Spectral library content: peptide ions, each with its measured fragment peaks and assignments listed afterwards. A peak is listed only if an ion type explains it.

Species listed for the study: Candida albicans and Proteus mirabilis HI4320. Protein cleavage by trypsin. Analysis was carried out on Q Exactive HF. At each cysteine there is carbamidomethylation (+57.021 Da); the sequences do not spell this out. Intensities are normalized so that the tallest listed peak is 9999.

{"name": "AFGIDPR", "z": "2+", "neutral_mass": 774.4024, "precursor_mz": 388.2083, "data": [[120.081,9203,"imm F"],[143.118,595,"GI-CO internal"],[158.093,280,"y1-NH3"],[171.113,209,"GI internal"],[175.119,2524,"y1"],[177.102,162,"FG-CO internal"],[191.118,2768,"a2"],[205.099,164,"FG internal"],[219.112,400,"b2"],[254.161,372,"y2-H2O"],[255.145,799,"y2-NH3"],[272.172,9999,"y2"],[276.134,309,"b3"],[557.306,632,"y5"]]}
Confidence: 90%

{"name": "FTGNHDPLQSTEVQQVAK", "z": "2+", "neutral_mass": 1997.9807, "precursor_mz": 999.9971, "data": [[120.081,1349,"imm F"],[129.102,2653,"y1-H2O"],[130.086,1778,"y1-NH3"],[147.113,2632,"y1"],[200.139,1508,"y2-H2O"],[218.150,4090,"y2"],[221.127,993,"a2"],[228.134,2070,"VQ internal"],[231.097,831,"TE internal"],[249.122,901,"b2"],[252.108,694,"NH internal"],[253.093,3638,"HD internal"],[257.124,1832,"QQ internal"],[317.218,2872,"y3"],[356.190,1827,"VQQ internal"],[367.136,1335,"NHD internal"],[417.195,896,"STEV internal"],[420.182,909,"b4"],[424.158,2579,"GNHD internal"],[427.265,909,"y4-H2O"],[428.248,1666,"y4-NH3"],[445.280,1836,"y4"],[529.253,3180,"a5"],[556.309,1420,"y5-NH3"],[557.242,2409,"b5"],[573.337,2098,"y5"],[654.264,2142,"b6-H2O"],[655.242,2849,"b6-NH3"],[672.275,9999,"b6"],[672.400,1717,"y6"],[882.412,2145,"b8"],[989.519,1635,"y9"],[1010.469,2508,"b9"],[1097.488,739,"b10"],[1309.589,795,"b12-H2O"],[1310.602,945,"b12-H2O iso1"],[1327.724,4466,"y12"],[1426.663,1409,"b13"],[1554.706,920,"b14"]]}
Confidence: 99%

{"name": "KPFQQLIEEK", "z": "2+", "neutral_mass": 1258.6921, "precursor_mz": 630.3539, "data": [[120.081,1269,"imm F"],[129.102,9999,"y1-H2O"],[130.086,4774,"y1-NH3"],[147.113,6457,"y1"],[209.129,898,"b2-NH3"],[226.154,1114,"b2"],[258.144,5874,"y2-H2O"],[276.159,1273,"y2"],[355.211,1247,"b3-H2O"],[370.209,655,"QQL internal"],[373.184,1740,"PFQ internal"],[387.188,2187,"y3-H2O"],[404.194,966,"FQQ internal"],[405.197,1507,"y3"],[501.242,1527,"PFQQ internal"],[518.279,1402,"y4"],[614.329,1834,"y5-NH3"],[725.388,696,"b6-NH3"],[870.458,760,"y7-NH3"],[887.479,798,"y7"],[1034.555,702,"y8"],[1131.605,1245,"y9"]]}
Confidence: 99%

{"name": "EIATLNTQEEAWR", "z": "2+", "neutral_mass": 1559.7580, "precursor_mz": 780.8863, "data": [[159.092,1797,"imm W"],[175.119,4841,"y1"],[215.138,9999,"a2"],[225.124,1318,"b2-H2O"],[243.133,3686,"b2"],[296.161,1594,"b3-H2O"],[314.172,825,"b3"],[361.197,920,"y2"],[397.204,2267,"b4-H2O"],[415.215,951,"b4"],[432.235,2250,"y3"],[561.278,2065,"y4"],[690.322,1581,"y5"],[818.375,1844,"y6"],[919.428,2499,"y7"],[1015.455,770,"y8-H2O"],[1016.448,2160,"y8-NH3"],[1033.467,5439,"y8"],[1146.548,2147,"y9"],[1247.604,1454,"y10"],[1318.629,1908,"y11"]]}
Confidence: 99%

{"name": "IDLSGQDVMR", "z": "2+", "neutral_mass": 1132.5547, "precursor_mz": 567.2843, "data": [[158.093,1813,"y1-NH3"],[175.119,7900,"y1"],[186.088,747,"GQ internal"],[201.123,8178,"a2"],[229.118,7055,"b2"],[273.121,927,"SGQ internal"],[289.131,1963,"y2-NH3"],[301.114,961,"GQD internal"],[306.158,1131,"y2"],[316.150,759,"y5-NH3^2+"],[388.146,1449,"SGQD internal"],[405.225,5278,"y3"],[520.252,1662,"y4"],[648.309,1599,"y5"],[705.334,6923,"y6"],[792.362,9999,"y7"],[905.456,4746,"y8"],[1020.484,4685,"y9"]]}
Confidence: 99%